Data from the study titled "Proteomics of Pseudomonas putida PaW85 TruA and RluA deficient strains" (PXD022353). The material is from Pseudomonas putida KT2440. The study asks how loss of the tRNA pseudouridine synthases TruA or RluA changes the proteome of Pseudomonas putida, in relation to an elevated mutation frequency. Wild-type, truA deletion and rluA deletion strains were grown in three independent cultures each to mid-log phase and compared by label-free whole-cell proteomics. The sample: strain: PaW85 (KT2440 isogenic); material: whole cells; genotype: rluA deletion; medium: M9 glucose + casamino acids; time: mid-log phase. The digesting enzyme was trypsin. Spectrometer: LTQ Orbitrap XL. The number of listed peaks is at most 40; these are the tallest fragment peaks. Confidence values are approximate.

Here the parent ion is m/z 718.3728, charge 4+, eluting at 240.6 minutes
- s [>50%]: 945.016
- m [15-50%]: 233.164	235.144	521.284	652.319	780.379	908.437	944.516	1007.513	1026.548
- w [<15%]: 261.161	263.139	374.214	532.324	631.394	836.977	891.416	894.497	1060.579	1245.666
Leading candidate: FLTLANADKLGTPVYMQVQQMFAQR (fairly confident, 90%)
PTMs: none | Calculated mass: 2869.4619 Da | Precursor error: +0.1 ppm | Cleavages seen: 8 of 24 | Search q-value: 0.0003 | Protein's organism: Pseudomonas putida | Precursor neutral mass: 2869.462 Da
Peak identities: internal VY-CO = 235.144; y6 = 780.379; y7 = 908.437; y4 = 521.284; a2 = 233.164; y5 = 652.319; y8 = 1007.513; y3 = 374.214; internal VY = 263.139; b2 = 261.161; y7-NH3 = 891.416; b12 = 1245.666